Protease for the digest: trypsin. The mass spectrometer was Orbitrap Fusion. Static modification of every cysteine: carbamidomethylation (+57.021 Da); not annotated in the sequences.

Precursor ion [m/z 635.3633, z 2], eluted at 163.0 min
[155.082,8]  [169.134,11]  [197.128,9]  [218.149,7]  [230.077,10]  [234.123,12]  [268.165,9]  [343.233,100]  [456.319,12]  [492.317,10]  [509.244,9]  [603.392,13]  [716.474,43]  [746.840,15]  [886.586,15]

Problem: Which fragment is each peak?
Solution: [(343.23, "y3"), (456.32, "y4"), (603.39, "y5"), (716.47, "y6"), (886.59, "y8"), (492.32, "y9^2+"), (230.08, "b2"), (155.08, "internal GP"), (169.13, "internal PV-CO"), (197.13, "internal PV"), (268.17, "internal PGI")]

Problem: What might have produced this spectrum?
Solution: DNGPGILFLPVK (confident, 99%)

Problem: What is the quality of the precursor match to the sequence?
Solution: That is an error of -0.7 ppm, since the calculated m/z is 635.3637.

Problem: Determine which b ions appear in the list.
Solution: b2.

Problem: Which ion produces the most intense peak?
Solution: The signal at m/z 343.233 is annotated y3: the last 3 residues (PVK), charge 1+.

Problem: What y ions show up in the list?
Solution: y3, y4, y5, y6, y8 and y9.